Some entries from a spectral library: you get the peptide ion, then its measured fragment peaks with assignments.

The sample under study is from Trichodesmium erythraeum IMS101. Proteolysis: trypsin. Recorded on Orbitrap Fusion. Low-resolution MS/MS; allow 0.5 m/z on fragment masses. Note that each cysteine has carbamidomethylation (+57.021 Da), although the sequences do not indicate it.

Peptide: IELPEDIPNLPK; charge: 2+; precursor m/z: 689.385
568.24 <100> "y5"
243.10 <93> "b2"
1022.44 <58> "y9"
215.07 <51> "a2"
244.08 <41> "y2"
511.67 <39> "y9(2+)"
342.12 <35>
796.35 <32> "y7"
455.10 <27>
779.26 <27> "y7-17"
1023.45 <26>
569.23 <25>
325.06 <25>
681.31 <23> "y6"
925.39 <22> "y8"
512.17 <20>
666.19 <19>
227.07 <16> "y2-17"
427.12 <16>
751.26 <14>
551.17 <13> "y5-17"
212.05 <12>
797.32 <12> "y7 M+1"
926.43 <11> "y8 M+1"
199.04 <11>
552.19 <9>
682.28 <9> "y6 M+1"
780.30 <9> "y7-17 M+1"
438.12 <9>
620.19 <8>
553.24 <7>
357.14 <7> "y3"
819.38 <7>
1126.52 <7>
187.10 <6>
568.78 <6>
242.79 <6>
523.21 <6>
648.22 <6>
1127.51 <6>
216.10 <5>
1135.66 <5>
1024.47 <5>
762.32 <5>
129.11 <5>
1136.51 <5>
752.25 <5>
223.11 <5>
456.17 <5>
892.36 <5>
211.08 <5>
502.68 <5>
183.07 <5>
503.13 <5>
326.10 <5>
226.10 <5>
540.16 <5>
440.12 <4>
343.08 <4>
636.30 <4>
1023.98 <4>
136.07 <4>
297.16 <4>
513.24 <4>
245.08 <4>
356.04 <4> "b3"
570.18 <4>
908.32 <4>
175.05 <4>
130.07 <4>
147.06 <3> "y1"
197.03 <3>
422.15 <3>
535.06 <3>
157.05 <3>
437.11 <3>
864.38 <3>
649.22 <3>
341.15 <3>
664.17 <3>
621.27 <3>
551.59 <3>
818.91 <3>
471.10 <3> "y4"
683.24 <3>
667.26 <3>
524.20 <3>
1022.86 <3>
593.42 <3>
439.09 <3>
251.05 <3>
584.12 <3>
907.45 <3>
638.22 <3>
534.15 <3>
327.06 <3>
818.41 <3>
423.07 <2>
630.22 <2>
428.17 <2>
Assignment confidence: very high, 99%

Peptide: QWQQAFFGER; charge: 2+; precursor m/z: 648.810
982.36 <100> "y8"
726.26 <98> "y6"
854.32 <94> "y7"
655.20 <66> "y5"
270.03 <64>
269.09 <63>
297.07 <62> "b2-18"
508.16 <55> "y4"
298.08 <46>
965.35 <45>
639.70 <44> "prec-18(2+)"
426.10 <42> "b3-17"
855.33 <40>
361.08 <37> "y3"
175.07 <34> "y1"
983.42 <32>
837.26 <32>
727.31 <32> "y6 M+1"
287.11 <31> "a2"
640.21 <27>
966.35 <20>
425.09 <19> "b3-18"
554.09 <19> "b4-17"
656.27 <18> "y5 M+1"
443.16 <18> "b3"
948.33 <17>
625.19 <15> "b5-17"
130.10 <15>
838.29 <15>
315.04 <14> "b2"
159.00 <14> "W immonium"
631.21 <14>
311.13 <13>
491.13 <13> "y4-17"
280.07 <13>
964.33 <12> "y8-18"
344.12 <12> "y3-17"
836.35 <12> "y7-18"
553.16 <12> "b4-18"
482.65 <12>
833.34 <12>
300.09 <11>
832.32 <10>
771.25 <10> "b6-18"
483.24 <10>
136.02 <9>
240.09 <9>
1168.46 <9> "y9"
187.07 <9>
947.29 <9>
624.25 <8> "b5-18"
156.01 <8>
257.10 <8>
299.08 <8>
474.15 <8>
631.71 <8>
326.06 <8>
638.20 <8> "y5-17"
129.05 <8>
509.26 <8> "y4 M+1"
458.12 <7>
170.08 <7>
984.36 <7>
982.83 <7>
442.15 <7>
626.13 <7> "b5-17 M+1"
239.08 <7>
269.59 <7>
670.91 <7>
896.35 <6>
271.09 <6>
427.06 <6> "b3-17 M+1"
158.07 <6> "y1-17"
242.08 <6>
854.79 <6>
185.10 <6>
622.21 <6>
819.32 <6>
731.24 <5>
314.09 <5>
353.10 <5>
183.08 <5>
555.04 <5> "b4-17 M+1"
288.13 <5>
200.07 <5>
283.13 <5>
492.18 <5> "y4-17 M+1"
328.08 <5> "y5(2+)"
640.61 <5>
304.15 <5> "y2"
949.35 <5>
309.06 <5>
898.36 <5>
407.08 <5>
347.08 <5>
301.03 <4>
343.22 <4>
145.97 <4>
591.13 <4>
409.12 <4>
Assignment confidence: very high, 99%

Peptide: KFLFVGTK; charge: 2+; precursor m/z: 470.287
129.17 <100>
664.31 <91> "y6"
551.22 <85> "y5"
305.14 <79> "y3"
811.35 <77> "y7"
404.17 <71> "y4"
533.22 <64>
261.10 <57>
147.08 <55> "y1"
398.05 <54>
128.84 <48>
812.40 <47> "y7 M+1"
130.16 <44>
231.05 <37>
665.30 <36> "y6 M+1"
408.16 <36>
630.23 <31>
244.11 <29>
248.10 <28> "y2 or a2"
233.12 <27>
341.08 <25>
552.17 <25> "y5 M+1"
536.21 <25> "b4"
405.11 <21> "y4 M+1"
259.11 <20> "b2-17"
375.19 <20>
793.34 <19> "b7"
175.08 <19>
463.19 <19>
287.11 <19> "y3-18"
230.06 <18> "y2-18"
271.05 <16>
446.15 <16>
372.17 <16> "b3-17"
258.05 <16> "b2-18"
519.20 <16> "b4-17"
315.67 <16>
299.07 <16>
342.05 <15>
217.06 <15>
386.09 <15>
565.19 <14>
476.20 <14>
610.06 <14>
409.11 <14>
171.05 <13>
361.15 <13> "a3"
389.20 <13> "b3"
197.08 <13>
371.16 <13> "b3-18"
534.22 <13>
428.09 <13>
462.68 <13>
417.14 <13>
400.02 <12>
344.08 <12>
345.12 <12>
288.19 <12>
226.14 <11>
536.76 <11>
508.64 <11>
508.24 <11>
352.96 <11>
432.15 <11>
343.00 <11>
437.11 <11>
497.09 <11>
363.13 <11>
399.01 <11>
304.14 <11>
270.06 <10>
262.12 <10>
631.23 <10>
507.21 <10>
289.07 <10>
646.32 <10> "y6-18"
435.17 <10>
370.07 <10>
593.15 <10>
411.11 <10>
276.12 <10> "b2"
473.18 <10>
515.18 <10>
566.14 <10>
306.10 <10>
388.15 <10>
582.16 <9>
518.15 <9>
794.35 <9>
359.14 <9>
516.21 <9>
360.16 <9>
431.19 <9>
568.16 <9>
276.98 <9>
500.18 <9>
454.13 <9>
461.68 <9>
340.08 <9>
201.08 <8>
Assignment confidence: very high, 99%